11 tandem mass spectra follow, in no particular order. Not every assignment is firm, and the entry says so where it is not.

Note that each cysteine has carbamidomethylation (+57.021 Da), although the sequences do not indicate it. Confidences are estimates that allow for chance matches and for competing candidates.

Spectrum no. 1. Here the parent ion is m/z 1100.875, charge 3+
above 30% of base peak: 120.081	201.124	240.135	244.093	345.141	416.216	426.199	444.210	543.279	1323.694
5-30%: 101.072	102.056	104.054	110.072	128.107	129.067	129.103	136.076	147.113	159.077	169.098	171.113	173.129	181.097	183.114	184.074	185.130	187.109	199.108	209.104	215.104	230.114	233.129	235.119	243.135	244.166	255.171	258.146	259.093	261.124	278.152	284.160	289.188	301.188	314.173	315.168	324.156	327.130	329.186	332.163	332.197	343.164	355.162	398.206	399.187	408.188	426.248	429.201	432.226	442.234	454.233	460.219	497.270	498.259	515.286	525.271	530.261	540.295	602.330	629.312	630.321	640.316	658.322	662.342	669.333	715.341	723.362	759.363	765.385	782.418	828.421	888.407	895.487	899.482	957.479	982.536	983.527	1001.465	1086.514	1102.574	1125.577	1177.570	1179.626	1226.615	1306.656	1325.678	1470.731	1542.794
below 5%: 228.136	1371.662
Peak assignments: 147.113 y1, 289.188 y3, 426.248 y4, 540.295 y5, 669.333 y6, 782.418 y7, 982.536 y9, 1323.694 y12, 201.124 b2, 258.146 b3, 329.186 b4, 444.210 b5, 543.279 b6, 129.103 y1-H2O, 765.385 y7-NH3, 1306.656 y12-NH3, 183.114 b2-H2O, 240.135 b3-H2O, 426.199 b5-H2O, 525.271 b6-H2O, 723.362 b8-H2O, 173.129 a2, 301.188 a4, 416.216 a5, 515.286 a6, 129.067 int(GA), 159.077 int(TG), 171.113 int(GL), 181.097 int(PT-H2O), 187.109 int(DV-CO), 199.108 int(PT), 209.104 int(HA), 215.104 int(DV), 230.114 int(TGA), 233.129 int(PY-CO), 243.135 int(LE), 244.093 int(EN), 259.093 int(EE), 261.124 int(PY), 332.163 int(PYA), 343.164 int(GADV), 345.141 int(TGAD), 429.201 int(GLEE), 460.219 int(PYAQ), 530.261 int(PTPYA), 658.322 int(PTPYAQ), 101.072 imm. Q, 102.056 imm. E, 104.054 imm. M, 110.072 imm. H, 120.081 imm. F, 136.076 imm. Y
Call: VTGADVPTPYAQGLEEMAFPTE[Methyl]SLIENHAAK (0.90)
Modifications: methylation on E22
Calculated monoisotopic mass: 3299.6020 Da
Protein match: Pyruvate dehydrogenase E1 component subunit beta (ace-3, Q1K937)
Residues: 344-374
Protein's organism: Neurospora crassa
Order not fixed by the main ion series: V1-T2, P7-F19, P20-E22, S23-L24

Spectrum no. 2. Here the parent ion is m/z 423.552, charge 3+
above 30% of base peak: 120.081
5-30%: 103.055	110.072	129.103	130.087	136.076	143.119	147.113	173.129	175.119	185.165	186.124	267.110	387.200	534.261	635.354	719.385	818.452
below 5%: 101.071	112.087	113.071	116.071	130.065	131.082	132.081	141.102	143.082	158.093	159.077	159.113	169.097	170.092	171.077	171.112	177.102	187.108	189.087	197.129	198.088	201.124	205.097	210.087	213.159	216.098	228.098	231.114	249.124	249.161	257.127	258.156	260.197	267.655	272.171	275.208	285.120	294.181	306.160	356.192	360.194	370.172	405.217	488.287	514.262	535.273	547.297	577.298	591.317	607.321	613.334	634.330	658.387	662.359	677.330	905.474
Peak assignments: 175.119 y1, 387.200 y3, 534.261 y4, 662.359 y5, 719.385 y6, 360.194 y6²⁺, 818.452 y7, 905.474 y8, 205.097 b2, 158.093 y1-NH3, 370.172 y3-NH3, 177.102 a2, 131.082 int(GT-CO), 159.077 int(GT), 159.113 int(SV-CO), 169.097 int(SV-H2O), 171.077 int(TS-H2O), 186.124 int(GK), 187.108 int(SV), 189.087 int(TS), 198.088 int(GGT-H2O), 216.098 int(GGT), 112.087 imm. R-NH3, 120.081 imm. F
Call: FGGTSVGKFPDR as its M+1 isotope (0.99)
Modifications: none
Calculated monoisotopic mass: 1266.6357 Da
Protein match: Aspartokinase (NCU04118, Q1K7N1)
Residues: 20-31
Protein's organism: Neurospora crassa
Order not fixed by the main ion series: F1-G2, G3-T4, P10-D11

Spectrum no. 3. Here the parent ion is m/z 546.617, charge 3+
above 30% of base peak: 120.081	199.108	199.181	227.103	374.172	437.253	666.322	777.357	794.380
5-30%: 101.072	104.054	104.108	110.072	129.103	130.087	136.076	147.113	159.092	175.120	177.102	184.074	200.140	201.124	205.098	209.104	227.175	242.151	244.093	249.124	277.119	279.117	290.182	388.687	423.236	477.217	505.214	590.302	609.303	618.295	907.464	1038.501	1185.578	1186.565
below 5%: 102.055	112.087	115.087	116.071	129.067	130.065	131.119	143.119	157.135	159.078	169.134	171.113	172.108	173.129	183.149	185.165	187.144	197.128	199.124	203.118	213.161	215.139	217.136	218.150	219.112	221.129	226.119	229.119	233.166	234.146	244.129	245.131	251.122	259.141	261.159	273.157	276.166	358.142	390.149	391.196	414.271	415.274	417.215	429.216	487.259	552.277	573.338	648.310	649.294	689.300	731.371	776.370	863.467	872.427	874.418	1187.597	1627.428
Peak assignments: none
Call: no confident match

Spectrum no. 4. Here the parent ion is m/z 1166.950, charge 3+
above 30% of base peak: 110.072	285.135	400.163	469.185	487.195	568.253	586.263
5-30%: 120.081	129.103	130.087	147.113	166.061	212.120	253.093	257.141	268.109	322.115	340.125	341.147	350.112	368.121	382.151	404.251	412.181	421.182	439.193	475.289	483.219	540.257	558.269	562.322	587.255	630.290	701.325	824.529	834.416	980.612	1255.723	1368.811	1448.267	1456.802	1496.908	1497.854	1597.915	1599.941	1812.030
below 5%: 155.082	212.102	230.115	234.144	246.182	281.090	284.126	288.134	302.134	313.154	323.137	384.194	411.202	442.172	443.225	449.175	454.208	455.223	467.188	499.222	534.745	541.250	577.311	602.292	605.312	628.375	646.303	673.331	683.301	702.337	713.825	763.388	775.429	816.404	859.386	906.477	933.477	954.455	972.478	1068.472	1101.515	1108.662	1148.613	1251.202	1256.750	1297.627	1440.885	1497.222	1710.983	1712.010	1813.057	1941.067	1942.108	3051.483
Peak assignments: 147.113 y1, 246.182 y2, 404.251 y4, 824.529 y8, 980.612 y9, 1108.662 y10, 628.375 y11²⁺, 1368.811 y12, 1496.908 y14, 1597.915 y15, 1251.202 y24²⁺, 1456.802 y29²⁺, 285.135 b2, 400.163 b3, 487.195 b4, 586.263 b5, 499.222 b10²⁺, 1068.472 b11, 534.745 b11²⁺, 129.103 y1-H2O, 130.087 y1-NH3, 1448.267 y29-NH3²⁺, 382.151 b3-H2O, 469.185 b4-H2O, 568.253 b5-H2O, 713.825 b15-H2O²⁺, 257.141 a2, 558.269 a5, 155.082 int(PG), 212.102 int(PGG), 230.115 int(ASA), 253.093 int(HD), 284.126 int(DSV-H2O), 302.134 int(DSV), 322.115 int(HDS-H2O), 340.125 int(HDS), 341.147 int(PGGE), 412.181 int(PGGEA), 439.193 int(HDSV), 483.219 int(PGGEAA), 110.072 imm. H, 120.081 imm. F
Call: FHDSVPGGEAAFASALETLTGALFQRPPLISAVK as its M+1 isotope (0.85)
Modifications: none
Calculated monoisotopic mass: 3496.8355 Da
Protein match: H/ACA ribonucleoprotein complex subunit CBF5 (NCU01290, Q1K6T3)
Residues: 130-163
Protein's organism: Neurospora crassa
Order not fixed by the main ion series: F1-H2, P6-A10, F12-L19, G21-A22, P27-I30, S31-A32

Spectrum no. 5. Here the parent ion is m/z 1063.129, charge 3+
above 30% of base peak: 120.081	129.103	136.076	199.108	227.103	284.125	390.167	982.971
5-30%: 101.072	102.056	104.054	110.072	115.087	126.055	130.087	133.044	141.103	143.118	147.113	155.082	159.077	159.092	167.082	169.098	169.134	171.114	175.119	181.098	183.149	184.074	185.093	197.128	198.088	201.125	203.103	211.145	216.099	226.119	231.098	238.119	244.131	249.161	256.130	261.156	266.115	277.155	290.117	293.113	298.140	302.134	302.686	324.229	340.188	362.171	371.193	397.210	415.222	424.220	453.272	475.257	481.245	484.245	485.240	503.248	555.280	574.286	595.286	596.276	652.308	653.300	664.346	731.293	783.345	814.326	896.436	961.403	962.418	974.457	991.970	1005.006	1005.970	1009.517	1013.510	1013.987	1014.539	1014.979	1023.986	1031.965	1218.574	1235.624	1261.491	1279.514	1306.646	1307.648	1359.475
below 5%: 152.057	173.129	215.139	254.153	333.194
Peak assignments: 147.113 y1, 261.156 y2, 424.220 y3, 481.245 y4, 595.286 y5, 652.308 y6, 783.345 y7, 896.436 y8, 1009.517 y9, 1235.624 y11, 1306.646 y12, 731.293 b6, 129.103 y1-H2O, 130.087 y1-NH3, 244.131 y2-NH3, 1218.574 y11-NH3, 814.326 b7-H3PO4, 961.403 b8-H3PO4, 1279.514 b11-H3PO4, 1359.475 b11-H2O, 238.119 int(GTP-H2O), 256.130 int(GTP), 298.140 int(APE), 340.188 int(PEL), 390.167 int(PEY), 453.272 int(PELL), 503.248 int(PEYL), 574.286 int(PEYLA), 102.056 imm. E, 104.054 imm. M, 120.081 imm. F, 133.044 imm. C(cam), 136.076 imm. Y, 1307.648 y12 isotope
Call: DEDRTNT[Phospho]FCGTPEYLAPELLMGNGYNK as its M+2 isotope (0.55); alternatively DEDRTNTFCGT[Phospho]PEYLAPELLMGNGYNK as its M+2 isotope (0.40); alternatively DEDRT[Phospho]NTFCGTPEYLAPELLMGNGYNK as its M+2 isotope (0.05)
The doubt is over which residue is modified.
Protein match: non-specific serine/threonine protein kinase (stk-50, Q7RVX6)
Residues: 446-472
Protein's organism: Neurospora crassa

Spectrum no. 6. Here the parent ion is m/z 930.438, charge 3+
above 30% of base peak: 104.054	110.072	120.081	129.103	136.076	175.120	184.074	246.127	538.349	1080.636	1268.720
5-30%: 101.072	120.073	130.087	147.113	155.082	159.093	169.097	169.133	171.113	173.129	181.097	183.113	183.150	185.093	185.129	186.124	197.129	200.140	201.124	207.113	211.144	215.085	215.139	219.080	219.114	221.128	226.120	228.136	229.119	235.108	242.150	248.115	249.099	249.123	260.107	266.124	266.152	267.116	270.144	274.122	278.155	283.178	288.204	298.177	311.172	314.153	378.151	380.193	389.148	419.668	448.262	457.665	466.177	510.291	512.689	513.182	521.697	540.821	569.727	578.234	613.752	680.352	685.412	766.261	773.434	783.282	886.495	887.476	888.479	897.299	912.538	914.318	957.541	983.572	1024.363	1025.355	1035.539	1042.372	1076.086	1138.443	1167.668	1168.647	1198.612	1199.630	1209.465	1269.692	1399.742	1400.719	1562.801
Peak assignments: 175.120 y1, 288.204 y2, 538.349 y4, 685.412 y5, 912.538 y7, 983.572 y8, 1080.636 y9, 540.821 y9²⁺, 1167.668 y10, 1268.720 y11, 1399.742 y12, 1562.801 y13, 266.124 b2, 783.282 b6, 914.318 b7, 457.665 b7²⁺, 1042.372 b8, 521.697 b8²⁺, 578.234 b9²⁺, 613.752 b10²⁺, 448.262 y7-NH3²⁺, 248.115 b2-H2O, 249.099 b2-NH3, 766.261 b6-NH3, 897.299 b7-NH3, 1024.363 b8-H2O, 1025.355 b8-NH3, 512.689 b8-H2O²⁺, 513.182 b8-NH3²⁺, 1138.443 b9-NH3, 569.727 b9-NH3²⁺, 1209.465 b10-NH3, 101.072 a1, 169.097 int(PA), 185.093 int(SP), 185.129 int(IA), 200.140 int(NL-CO), 207.113 int(AY-CO), 228.136 int(NL), 235.108 int(AY), 242.150 int(QI), 260.107 int(MQ), 680.352 int(PANLFH), 104.054 imm. M, 110.072 imm. H, 120.081 imm. F, 136.076 imm. Y
Call: QHQDCNMQIAYMTSPANLFHILR as its M+1 isotope (0.99)
Modifications: only the fixed ones
Calculated monoisotopic mass: 2787.3043 Da
Protein match: 2-oxoglutarate dehydrogenase, mitochondrial (tca-7, Q7SC30)
Residues: 983-1005
Protein's organism: Neurospora crassa
Order not fixed by the main ion series: Q1-H2, Q3-N6, N17-L18, H20-I21

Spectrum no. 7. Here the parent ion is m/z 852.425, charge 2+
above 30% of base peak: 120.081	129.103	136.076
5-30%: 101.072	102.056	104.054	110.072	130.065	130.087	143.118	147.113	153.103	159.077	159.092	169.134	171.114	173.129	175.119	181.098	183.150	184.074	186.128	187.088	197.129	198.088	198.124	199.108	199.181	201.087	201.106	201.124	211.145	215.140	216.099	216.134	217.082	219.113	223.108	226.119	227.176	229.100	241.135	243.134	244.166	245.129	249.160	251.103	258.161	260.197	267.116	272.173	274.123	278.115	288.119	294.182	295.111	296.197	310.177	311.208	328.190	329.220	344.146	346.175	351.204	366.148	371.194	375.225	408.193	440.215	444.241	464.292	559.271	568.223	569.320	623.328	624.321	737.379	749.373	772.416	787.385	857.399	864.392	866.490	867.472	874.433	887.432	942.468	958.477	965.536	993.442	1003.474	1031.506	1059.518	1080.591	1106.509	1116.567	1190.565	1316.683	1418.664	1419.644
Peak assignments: 147.113 y1, 294.182 y2, 351.204 y3, 464.292 y4, 624.321 y5, 787.385 y6, 1031.506 y8, 216.134 b2, 329.220 b3, 444.241 b4, 559.271 b5, 129.103 y1-H2O, 130.087 y1-NH3, 198.124 b2-H2O, 199.108 b2-NH3, 311.208 b3-H2O, 344.146 int(IDD), 408.193 int(PFY), 568.223 int(PFYC), 120.081 imm. F, 136.076 imm. Y
Call: SKIDDLPFYCIGFK as its M+1 isotope (0.99)
Modifications: only the fixed ones
Calculated monoisotopic mass: 1701.8436 Da
Protein match: 1,3-beta-glucan synthase (do, Q7S0A7)
Residues: 970-983
Protein's organism: Neurospora crassa
Order not fixed by the main ion series: S1-K2, P7-F8

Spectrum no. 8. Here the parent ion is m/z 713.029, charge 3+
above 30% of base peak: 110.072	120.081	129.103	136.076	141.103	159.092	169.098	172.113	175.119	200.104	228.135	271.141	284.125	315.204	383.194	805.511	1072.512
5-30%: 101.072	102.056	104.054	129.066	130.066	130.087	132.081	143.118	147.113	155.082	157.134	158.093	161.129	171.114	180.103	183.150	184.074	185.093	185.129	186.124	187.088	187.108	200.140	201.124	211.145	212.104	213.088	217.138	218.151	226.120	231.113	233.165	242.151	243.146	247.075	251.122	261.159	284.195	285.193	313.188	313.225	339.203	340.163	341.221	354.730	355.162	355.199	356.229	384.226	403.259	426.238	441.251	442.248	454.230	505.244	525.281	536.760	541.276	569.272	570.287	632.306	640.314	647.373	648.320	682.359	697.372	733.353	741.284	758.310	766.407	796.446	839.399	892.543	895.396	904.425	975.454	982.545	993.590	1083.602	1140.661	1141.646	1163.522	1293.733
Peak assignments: none
Call: unknown

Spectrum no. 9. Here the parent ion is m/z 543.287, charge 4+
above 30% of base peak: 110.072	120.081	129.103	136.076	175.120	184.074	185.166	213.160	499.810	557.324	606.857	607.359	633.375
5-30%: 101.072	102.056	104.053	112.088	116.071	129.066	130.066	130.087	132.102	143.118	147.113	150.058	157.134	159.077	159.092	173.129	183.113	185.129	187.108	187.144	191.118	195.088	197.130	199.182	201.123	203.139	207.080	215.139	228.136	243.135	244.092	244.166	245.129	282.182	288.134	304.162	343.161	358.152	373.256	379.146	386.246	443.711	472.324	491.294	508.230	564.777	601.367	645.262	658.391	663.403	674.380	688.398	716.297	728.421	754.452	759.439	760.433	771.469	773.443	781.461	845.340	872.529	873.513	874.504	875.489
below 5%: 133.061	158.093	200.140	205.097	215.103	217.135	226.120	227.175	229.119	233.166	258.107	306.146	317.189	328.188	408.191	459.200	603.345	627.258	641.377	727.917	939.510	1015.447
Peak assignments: none
Call: no peptide assigned

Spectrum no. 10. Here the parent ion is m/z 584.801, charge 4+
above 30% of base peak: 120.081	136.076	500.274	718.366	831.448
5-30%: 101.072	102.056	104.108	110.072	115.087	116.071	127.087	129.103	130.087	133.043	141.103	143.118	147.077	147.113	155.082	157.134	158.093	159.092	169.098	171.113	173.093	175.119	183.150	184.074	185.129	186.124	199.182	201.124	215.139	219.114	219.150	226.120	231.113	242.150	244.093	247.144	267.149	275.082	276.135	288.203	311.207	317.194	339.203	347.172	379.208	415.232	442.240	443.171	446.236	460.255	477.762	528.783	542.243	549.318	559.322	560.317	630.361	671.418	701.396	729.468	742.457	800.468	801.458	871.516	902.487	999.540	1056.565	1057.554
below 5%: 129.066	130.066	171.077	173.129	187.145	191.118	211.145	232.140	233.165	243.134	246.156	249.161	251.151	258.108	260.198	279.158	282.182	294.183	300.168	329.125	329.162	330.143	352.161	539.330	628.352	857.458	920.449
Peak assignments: 175.119 y1, 246.156 y2, 317.194 y3, 446.236 y4, 559.322 y5, 630.361 y6, 701.396 y7, 800.468 y8, 276.135 b2, 347.172 b3, 460.255 b4, 628.352 b6, 158.093 y1-NH3, 300.168 y3-NH3, 329.162 b3-H2O, 330.143 b3-NH3, 442.240 b4-H2O, 101.072 a1, 242.150 int(AVA), 282.182 int(AIP), 443.171 int(PACN), 542.243 int(PACNV), 102.056 imm. E, 120.081 imm. F, 133.043 imm. C(cam)
Call: QFAIPACNVTSSSTAVAALEAAR as its M+1 isotope (0.95)
Modifications: only the fixed ones
Calculated monoisotopic mass: 2334.1638 Da
Protein match: Fructose-bisphosphate aldolase (fba, P53444)
Residues: 30-52
Protein's organism: Neurospora crassa
Order not fixed by the main ion series: Q1-F2, P5-A6, C7-A15

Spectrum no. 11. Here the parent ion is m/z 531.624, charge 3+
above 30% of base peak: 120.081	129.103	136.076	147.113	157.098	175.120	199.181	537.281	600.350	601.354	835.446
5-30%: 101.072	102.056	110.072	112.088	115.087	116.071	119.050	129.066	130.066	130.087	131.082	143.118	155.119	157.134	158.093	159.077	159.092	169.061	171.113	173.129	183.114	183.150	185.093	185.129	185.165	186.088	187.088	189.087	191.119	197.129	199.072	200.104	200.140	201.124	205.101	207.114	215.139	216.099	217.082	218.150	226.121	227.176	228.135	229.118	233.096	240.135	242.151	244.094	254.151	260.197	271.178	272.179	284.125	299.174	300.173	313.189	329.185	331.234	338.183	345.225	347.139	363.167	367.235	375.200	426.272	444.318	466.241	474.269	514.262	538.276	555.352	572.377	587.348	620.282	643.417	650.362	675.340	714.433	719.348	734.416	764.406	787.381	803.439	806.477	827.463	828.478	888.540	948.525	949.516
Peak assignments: 147.113 y1, 218.150 y2, 331.234 y3, 444.318 y4, 572.377 y5, 643.417 y6, 806.477 y7, 787.381 b7, 129.103 y1-H2O, 130.087 y1-NH3, 200.140 y2-H2O, 201.124 y2-NH3, 555.352 y5-NH3, 101.072 imm. Q, 102.056 imm. E, 136.076 imm. Y
Call: VKEE[Methyl]ASEYAQILAK (0.30); alternatively VKE[Methyl]EASEYAQILAK (0.30); alternatively VKEEASE[Methyl]YAQILAK (0.30)
The doubt is over which residue is modified.
Protein match: 40S ribosomal protein S6 (NCU08502, V5INQ2)
Residues: 204-217
Protein's organism: Neurospora crassa

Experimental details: Biological source: Neurospora crassa. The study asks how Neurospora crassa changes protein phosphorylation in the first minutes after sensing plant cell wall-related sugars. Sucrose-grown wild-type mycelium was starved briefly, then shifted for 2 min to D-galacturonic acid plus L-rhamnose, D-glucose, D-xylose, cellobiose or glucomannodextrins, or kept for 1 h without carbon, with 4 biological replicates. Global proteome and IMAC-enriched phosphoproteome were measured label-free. Protein digestion was performed with trypsin. Recorded on Q Exactive.